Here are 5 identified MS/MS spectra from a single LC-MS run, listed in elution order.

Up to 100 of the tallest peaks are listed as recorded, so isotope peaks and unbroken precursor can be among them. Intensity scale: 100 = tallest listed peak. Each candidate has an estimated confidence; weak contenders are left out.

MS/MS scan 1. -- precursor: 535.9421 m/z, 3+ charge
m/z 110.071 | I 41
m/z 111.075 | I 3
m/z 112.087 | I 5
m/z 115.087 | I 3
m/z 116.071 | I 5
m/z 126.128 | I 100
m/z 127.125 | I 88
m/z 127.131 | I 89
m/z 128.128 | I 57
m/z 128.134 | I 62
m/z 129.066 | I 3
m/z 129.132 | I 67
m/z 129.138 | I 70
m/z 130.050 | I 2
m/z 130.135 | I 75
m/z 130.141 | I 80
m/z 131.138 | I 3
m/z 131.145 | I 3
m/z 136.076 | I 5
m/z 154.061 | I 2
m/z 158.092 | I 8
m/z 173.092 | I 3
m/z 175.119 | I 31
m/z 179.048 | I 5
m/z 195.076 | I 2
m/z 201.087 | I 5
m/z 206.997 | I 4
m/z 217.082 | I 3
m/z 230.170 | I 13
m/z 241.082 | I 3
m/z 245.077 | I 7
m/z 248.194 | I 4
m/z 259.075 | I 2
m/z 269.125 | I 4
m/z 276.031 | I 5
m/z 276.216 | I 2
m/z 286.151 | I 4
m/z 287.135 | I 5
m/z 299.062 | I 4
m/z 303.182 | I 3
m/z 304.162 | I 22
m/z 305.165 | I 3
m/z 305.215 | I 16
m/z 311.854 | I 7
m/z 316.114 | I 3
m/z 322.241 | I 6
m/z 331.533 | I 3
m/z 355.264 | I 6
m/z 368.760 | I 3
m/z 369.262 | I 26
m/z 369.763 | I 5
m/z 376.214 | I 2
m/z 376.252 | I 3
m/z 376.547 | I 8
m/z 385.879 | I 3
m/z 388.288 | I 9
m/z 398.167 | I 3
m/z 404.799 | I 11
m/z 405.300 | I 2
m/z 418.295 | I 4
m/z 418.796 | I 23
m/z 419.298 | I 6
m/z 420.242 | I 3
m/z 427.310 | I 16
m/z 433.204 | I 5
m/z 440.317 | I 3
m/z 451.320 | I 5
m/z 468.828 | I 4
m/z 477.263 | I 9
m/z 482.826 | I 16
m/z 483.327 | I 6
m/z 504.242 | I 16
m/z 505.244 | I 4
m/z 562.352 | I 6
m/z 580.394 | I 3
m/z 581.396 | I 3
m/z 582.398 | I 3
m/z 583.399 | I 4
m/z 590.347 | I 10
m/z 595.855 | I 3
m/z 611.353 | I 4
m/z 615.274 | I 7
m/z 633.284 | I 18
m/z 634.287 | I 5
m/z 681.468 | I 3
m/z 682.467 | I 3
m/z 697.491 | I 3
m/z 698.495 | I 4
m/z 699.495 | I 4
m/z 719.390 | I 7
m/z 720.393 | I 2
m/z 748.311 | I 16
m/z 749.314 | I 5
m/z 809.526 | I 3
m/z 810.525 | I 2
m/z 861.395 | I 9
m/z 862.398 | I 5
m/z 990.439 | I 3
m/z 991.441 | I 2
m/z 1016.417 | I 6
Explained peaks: 126.128 (reporter) | 127.125 (reporter) | 127.131 (reporter) | 128.128 (reporter) | 128.134 (reporter) | 129.132 (reporter) | 129.138 (reporter) | 130.135 (reporter) | 130.141 (reporter) | 131.138 (reporter) | 131.145 (reporter) | 179.048 (y1) | 305.215 (tag ion) | 420.242 (b1) | 477.263 (b2) | 562.352 (a3) | 590.347 (b3) | 611.353 (y2) | 719.390 (b4) | 720.393 (b4 isotope)
Rank 1: [TMTpro]-DGLEM[Oxidation]EK[TMTpro]C[Carbamidomethyl]
Confidence: fairly confident
Backbone bonds with an ion: 6 of 7; Protein match: Translationally-controlled tumor protein (TPT1, P13693); Residues: 165-172

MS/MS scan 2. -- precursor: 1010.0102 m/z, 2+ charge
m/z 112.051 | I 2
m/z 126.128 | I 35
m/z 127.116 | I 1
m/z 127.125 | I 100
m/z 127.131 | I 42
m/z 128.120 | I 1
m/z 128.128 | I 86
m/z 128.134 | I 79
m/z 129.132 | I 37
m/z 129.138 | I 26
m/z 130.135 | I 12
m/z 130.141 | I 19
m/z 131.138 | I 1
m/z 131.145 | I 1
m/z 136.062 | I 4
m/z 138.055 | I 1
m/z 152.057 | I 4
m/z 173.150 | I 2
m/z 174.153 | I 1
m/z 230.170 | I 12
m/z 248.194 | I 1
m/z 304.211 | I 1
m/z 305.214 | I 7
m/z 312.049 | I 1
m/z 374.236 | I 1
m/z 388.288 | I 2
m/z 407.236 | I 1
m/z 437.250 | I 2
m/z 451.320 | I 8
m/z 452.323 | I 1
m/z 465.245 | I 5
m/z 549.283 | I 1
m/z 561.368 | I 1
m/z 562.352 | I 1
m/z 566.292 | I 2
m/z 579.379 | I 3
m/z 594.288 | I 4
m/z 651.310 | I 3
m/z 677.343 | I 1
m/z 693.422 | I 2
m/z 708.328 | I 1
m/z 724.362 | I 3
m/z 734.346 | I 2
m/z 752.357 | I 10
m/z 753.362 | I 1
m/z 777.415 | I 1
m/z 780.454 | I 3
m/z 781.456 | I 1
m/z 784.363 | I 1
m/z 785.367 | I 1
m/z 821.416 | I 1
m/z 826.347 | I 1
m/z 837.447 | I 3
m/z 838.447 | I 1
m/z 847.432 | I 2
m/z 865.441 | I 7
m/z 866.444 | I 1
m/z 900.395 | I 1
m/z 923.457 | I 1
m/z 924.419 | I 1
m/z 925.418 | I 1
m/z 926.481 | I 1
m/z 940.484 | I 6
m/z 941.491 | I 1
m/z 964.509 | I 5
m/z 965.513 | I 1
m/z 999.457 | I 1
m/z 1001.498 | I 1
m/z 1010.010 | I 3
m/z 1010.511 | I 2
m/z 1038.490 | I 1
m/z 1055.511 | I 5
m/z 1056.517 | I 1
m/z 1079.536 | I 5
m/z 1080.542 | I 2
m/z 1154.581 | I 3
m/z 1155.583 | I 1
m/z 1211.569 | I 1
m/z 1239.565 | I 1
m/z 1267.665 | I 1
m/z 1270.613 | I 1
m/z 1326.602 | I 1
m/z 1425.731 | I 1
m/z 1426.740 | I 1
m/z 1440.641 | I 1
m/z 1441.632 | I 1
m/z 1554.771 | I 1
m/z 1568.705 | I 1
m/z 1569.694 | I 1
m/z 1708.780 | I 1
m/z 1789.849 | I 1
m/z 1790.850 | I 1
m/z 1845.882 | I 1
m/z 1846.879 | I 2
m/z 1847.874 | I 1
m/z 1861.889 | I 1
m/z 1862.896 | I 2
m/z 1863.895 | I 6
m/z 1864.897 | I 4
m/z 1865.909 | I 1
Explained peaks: 126.128 (reporter) | 127.125 (reporter) | 127.131 (reporter) | 128.128 (reporter) | 128.134 (reporter) | 129.132 (reporter) | 129.138 (reporter) | 130.135 (reporter) | 130.141 (reporter) | 131.138 (reporter) | 131.145 (reporter) | 305.214 (tag ion) | 437.250 (a1) | 451.320 (y1) | 452.323 (y1 isotope) | 465.245 (b1) | 561.368 (y2-H2O) | 562.352 (y2-NH3) | 566.292 (a2) | 579.379 (y2) | 594.288 (b2) | 651.310 (b3) | 693.422 (y3) | 724.362 (a4) | 734.346 (b4-H2O) | 752.357 (b4) | 753.362 (b4 isotope) | 780.454 (y4) | 781.456 (y4 isotope) | 837.447 (a5) | 838.447 (a5 isotope) | 847.432 (b5-H2O) | 865.441 (b5) | 866.444 (b5 isotope) | 923.457 (y5-NH3) | 940.484 (y5) | 941.491 (y5 isotope) | 964.509 (b6) | 965.513 (b6 isotope) | 1001.498 (precursor-NH3^2) | 1010.010 (precursor^2) | 1010.511 (precursor^2 isotope) | 1038.490 (y6-NH3) | 1055.511 (y6) | 1056.517 (y6 isotope) | 1079.536 (b7) | 1080.542 (b7 isotope) | 1154.581 (y7) | 1155.583 (y7 isotope) | 1211.569 (a8) | 1239.565 (b8) | 1267.665 (y8) | 1326.602 (b9) | 1425.731 (y10) | 1426.740 (y10 isotope) | 1440.641 (b10) | 1441.632 (b10 isotope) | 1554.771 (y11) | 1568.705 (b11)
Rank 1: [TMTpro]-C[Carbamidomethyl]EGTIVDC[Carbamidomethyl]SNQK[TMTpro]
Confidence: confident
Backbone bonds with an ion: 11 of 11; Protein match: Slit homolog 3 protein (SLIT3, O75094); Residues: 511-522

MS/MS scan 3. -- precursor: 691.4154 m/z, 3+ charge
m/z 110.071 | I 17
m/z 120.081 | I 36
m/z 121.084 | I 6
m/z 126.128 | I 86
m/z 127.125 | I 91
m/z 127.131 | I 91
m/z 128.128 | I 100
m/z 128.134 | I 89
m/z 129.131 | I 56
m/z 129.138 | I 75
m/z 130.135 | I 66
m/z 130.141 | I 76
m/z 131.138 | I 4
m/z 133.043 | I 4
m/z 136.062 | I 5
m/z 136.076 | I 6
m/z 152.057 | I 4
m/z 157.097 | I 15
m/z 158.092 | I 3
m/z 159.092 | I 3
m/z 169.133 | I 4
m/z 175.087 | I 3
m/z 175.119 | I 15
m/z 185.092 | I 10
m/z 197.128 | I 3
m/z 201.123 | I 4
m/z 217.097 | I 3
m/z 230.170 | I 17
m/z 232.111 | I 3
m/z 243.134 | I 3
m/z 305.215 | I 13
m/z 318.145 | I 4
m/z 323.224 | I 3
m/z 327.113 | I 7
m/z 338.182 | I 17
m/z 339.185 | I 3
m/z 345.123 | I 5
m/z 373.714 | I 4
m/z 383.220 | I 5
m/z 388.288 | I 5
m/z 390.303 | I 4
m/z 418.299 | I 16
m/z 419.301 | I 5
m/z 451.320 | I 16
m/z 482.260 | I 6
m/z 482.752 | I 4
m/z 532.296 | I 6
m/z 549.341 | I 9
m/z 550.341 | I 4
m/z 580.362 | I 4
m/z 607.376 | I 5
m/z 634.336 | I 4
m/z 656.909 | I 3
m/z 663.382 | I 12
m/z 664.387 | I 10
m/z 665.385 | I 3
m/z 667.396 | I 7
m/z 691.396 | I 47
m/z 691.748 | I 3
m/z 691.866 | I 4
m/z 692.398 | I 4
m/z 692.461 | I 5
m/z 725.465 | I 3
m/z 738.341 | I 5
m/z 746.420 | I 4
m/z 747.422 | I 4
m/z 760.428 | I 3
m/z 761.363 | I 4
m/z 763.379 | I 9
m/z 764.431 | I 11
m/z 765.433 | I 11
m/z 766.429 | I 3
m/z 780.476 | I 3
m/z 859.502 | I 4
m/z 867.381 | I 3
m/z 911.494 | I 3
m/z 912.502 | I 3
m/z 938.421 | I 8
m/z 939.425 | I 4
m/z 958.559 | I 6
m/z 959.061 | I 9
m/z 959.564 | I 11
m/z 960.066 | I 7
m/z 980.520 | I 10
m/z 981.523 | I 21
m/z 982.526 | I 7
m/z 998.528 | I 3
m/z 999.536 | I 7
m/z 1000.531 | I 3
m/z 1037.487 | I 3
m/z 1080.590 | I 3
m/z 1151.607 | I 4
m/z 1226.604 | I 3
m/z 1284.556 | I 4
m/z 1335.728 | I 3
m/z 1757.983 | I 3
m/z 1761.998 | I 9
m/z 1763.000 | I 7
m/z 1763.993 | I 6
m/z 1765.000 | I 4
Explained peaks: 126.128 (reporter) | 127.125 (reporter) | 127.131 (reporter) | 128.128 (reporter) | 128.134 (reporter) | 129.131 (reporter) | 129.138 (reporter) | 130.135 (reporter) | 130.141 (reporter) | 131.138 (reporter) | 136.076 (Y immonium) | 158.092 (y1-NH3) | 175.119 (y1) | 305.215 (tag ion) | 607.376 (b5^2) | 656.909 (b6^2) | 760.428 (y7) | 859.502 (y8) | 1151.607 (y10) | 1335.728 (y12)
Rank 1: [TMTpro]-K[TMTpro]AIYEVLQVASSR
Confidence: fairly confident
Backbone bonds with an ion: 5 of 12; Protein match: DNA (cytosine-5)-methyltransferase 3A (DNMT3A, Q9Y6K1); Residues: 367-379

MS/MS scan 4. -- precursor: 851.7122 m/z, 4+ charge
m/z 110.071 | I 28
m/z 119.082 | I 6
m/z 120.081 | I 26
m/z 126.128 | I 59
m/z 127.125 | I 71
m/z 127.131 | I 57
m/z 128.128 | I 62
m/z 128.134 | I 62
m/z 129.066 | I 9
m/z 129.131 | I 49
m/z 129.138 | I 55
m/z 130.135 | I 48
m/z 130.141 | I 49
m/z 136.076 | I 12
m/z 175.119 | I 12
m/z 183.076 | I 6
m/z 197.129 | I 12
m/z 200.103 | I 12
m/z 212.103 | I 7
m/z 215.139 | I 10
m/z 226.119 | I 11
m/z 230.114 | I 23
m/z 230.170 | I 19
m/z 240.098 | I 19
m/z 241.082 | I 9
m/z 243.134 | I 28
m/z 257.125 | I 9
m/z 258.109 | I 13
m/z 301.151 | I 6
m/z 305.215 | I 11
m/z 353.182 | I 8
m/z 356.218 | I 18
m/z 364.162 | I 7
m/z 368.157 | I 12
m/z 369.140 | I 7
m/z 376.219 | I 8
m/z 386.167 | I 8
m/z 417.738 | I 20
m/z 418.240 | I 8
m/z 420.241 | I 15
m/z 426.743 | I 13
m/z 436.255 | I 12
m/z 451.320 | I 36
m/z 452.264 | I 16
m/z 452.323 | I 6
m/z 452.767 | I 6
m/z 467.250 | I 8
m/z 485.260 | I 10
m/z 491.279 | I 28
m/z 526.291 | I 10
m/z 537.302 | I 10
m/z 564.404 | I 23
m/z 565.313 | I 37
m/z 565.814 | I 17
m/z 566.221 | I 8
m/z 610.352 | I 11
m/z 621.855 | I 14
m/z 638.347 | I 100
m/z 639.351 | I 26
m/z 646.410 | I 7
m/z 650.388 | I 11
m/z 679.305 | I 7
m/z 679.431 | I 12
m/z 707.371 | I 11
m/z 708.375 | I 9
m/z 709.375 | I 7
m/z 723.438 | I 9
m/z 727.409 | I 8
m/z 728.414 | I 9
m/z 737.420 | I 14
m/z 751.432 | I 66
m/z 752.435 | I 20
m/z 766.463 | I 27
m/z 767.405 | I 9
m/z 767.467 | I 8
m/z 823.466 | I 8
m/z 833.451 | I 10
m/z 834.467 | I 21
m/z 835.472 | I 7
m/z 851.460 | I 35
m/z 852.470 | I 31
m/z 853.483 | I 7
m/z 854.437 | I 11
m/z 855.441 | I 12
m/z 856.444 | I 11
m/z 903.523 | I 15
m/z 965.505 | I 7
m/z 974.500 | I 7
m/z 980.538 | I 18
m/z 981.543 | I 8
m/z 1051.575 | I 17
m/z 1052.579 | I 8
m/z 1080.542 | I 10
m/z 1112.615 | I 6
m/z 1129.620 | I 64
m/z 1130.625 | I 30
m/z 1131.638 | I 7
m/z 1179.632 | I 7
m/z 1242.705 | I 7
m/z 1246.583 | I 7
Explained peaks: 110.071 (H immonium) | 120.081 (F immonium) | 126.128 (reporter) | 127.125 (reporter) | 127.131 (reporter) | 128.128 (reporter) | 128.134 (reporter) | 129.131 (reporter) | 129.138 (reporter) | 130.135 (reporter) | 130.141 (reporter) | 197.129 (int IT-H2O) | 200.103 (int QA) | 212.103 (int TQ-H2O) | 215.139 (int IT) | 230.114 (int TQ) | 240.098 (int QE-H2O) | 243.134 (int IE) | 257.125 (int QQ) | 258.109 (int QE) | 301.151 (int TQA) | 305.215 (tag ion) | 356.218 (int IEL) | 364.162 (int PEH) | 368.157 (int QEQ-H2O) | 386.167 (int QEQ) | 420.241 (b1) | 451.320 (y1) | 452.264 (y5^2) | 452.323 (y1 isotope) | 452.767 (y5^2 isotope) | 485.260 (int ELLE) | 491.279 (b2) | 564.404 (y2) | 565.313 (y7^2) | 565.814 (y7^2 isotope) | 566.221 (int PEHSD) | 610.352 (a3) | 621.855 (y8^2) | 638.347 (b3) | 639.351 (b3 isotope) | 679.305 (int PEHSDI) | 679.431 (y3) | 723.438 (a4) | 751.432 (b4) | 752.435 (b4 isotope) | 766.463 (y4) | 767.467 (y4 isotope) | 834.467 (b5-H2O) | 835.472 (b5-H2O isotope) | 903.523 (y5) | 980.538 (b6) | 981.543 (b6 isotope) | 1051.575 (b7) | 1052.579 (b7 isotope) | 1129.620 (y7) | 1130.625 (y7 isotope) | 1131.638 (y7 2nd isotope) | 1179.632 (b8) | 1242.705 (y8)
Rank 1: [TMTpro]-DAFITQAQEQQIELLEIPEHSDIK[TMTpro]
Confidence: confident
Backbone bonds with an ion: 14 of 23; Protein match: CWF19-like protein 1 (CWF19L1, Q69YN2); Residues: 434-457

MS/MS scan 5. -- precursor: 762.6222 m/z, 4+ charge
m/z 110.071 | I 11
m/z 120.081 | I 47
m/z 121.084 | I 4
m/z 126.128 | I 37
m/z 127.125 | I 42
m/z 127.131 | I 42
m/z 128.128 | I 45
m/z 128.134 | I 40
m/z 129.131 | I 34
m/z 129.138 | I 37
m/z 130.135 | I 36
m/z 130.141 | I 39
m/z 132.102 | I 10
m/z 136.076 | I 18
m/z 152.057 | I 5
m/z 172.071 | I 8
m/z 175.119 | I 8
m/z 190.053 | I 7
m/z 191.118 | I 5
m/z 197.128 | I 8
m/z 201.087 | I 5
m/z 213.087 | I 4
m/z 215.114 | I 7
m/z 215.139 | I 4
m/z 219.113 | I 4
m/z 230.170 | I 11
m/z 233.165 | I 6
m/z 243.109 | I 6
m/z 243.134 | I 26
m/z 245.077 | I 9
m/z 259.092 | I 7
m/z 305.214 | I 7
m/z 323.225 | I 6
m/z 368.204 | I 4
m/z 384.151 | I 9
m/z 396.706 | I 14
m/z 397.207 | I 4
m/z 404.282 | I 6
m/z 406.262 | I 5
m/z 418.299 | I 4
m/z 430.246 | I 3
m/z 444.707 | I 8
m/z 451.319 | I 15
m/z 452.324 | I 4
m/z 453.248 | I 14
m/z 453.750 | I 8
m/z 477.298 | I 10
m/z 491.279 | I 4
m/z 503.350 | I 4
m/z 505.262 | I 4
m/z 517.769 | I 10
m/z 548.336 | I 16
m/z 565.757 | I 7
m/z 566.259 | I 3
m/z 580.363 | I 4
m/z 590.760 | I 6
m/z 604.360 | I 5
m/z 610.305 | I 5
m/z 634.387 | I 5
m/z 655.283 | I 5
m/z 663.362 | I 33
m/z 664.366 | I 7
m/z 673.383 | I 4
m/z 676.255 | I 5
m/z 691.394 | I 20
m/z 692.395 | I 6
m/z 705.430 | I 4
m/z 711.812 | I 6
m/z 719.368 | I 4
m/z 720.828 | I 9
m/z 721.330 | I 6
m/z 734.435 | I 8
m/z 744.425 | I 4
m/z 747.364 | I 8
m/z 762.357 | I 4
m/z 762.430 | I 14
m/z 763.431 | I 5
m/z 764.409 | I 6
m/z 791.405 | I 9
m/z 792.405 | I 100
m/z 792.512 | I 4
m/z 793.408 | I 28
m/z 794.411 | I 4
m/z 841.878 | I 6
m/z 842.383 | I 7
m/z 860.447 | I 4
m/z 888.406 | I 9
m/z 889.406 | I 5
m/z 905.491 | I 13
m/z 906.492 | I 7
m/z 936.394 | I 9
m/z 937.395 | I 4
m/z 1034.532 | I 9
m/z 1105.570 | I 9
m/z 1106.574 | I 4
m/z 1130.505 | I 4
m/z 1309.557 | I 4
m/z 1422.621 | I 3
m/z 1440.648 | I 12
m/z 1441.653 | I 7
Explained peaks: 110.071 (H immonium) | 120.081 (F immonium) | 121.084 (F immonium isotope) | 126.128 (reporter) | 127.125 (reporter) | 127.131 (reporter) | 128.128 (reporter) | 128.134 (reporter) | 129.131 (reporter) | 129.138 (reporter) | 130.135 (reporter) | 130.141 (reporter) | 136.076 (Y immonium) | 172.071 (int GGG) | 191.118 (int AF-CO) | 201.087 (int EA) | 219.113 (int AF) | 243.109 (int GGGA) | 243.134 (y2-H2O) | 245.077 (int DE) | 259.092 (int EE) | 305.214 (tag ion) | 368.204 (int PGGR) | 384.151 (int PGGGD) | 406.262 (b1) | 477.298 (b2) | 505.262 (int PGGRH) | 548.336 (b3) | 663.362 (b4) | 664.366 (b4 isotope) | 720.828 (y14^2) | 721.330 (y14^2 isotope) | 764.409 (a5) | 792.405 (b5) | 793.408 (b5 isotope) | 794.411 (b5 2nd isotope) | 841.878 (y18^2) | 842.383 (y18^2 isotope) | 905.491 (b6) | 906.492 (b6 isotope) | 936.394 (y9) | 937.395 (y9 isotope) | 1034.532 (b7) | 1105.570 (b8) | 1106.574 (b8 isotope) | 1440.648 (y14) | 1441.653 (y14 isotope)
Rank 1: [TMTpro]-TAADELEAFLGGGAPGGRHPGGGDYEEL
Confidence: fairly confident
Backbone bonds with an ion: 11 of 27; Protein match: Rab-like protein 6 (RABL6, Q3YEC7); Residues: 702-729

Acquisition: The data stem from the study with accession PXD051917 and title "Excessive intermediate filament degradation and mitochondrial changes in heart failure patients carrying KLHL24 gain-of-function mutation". Derived from Homo sapiens. enzyme=trypsin. The fragmentation method was HCD, and the measurements were made on Orbitrap Exploris 480.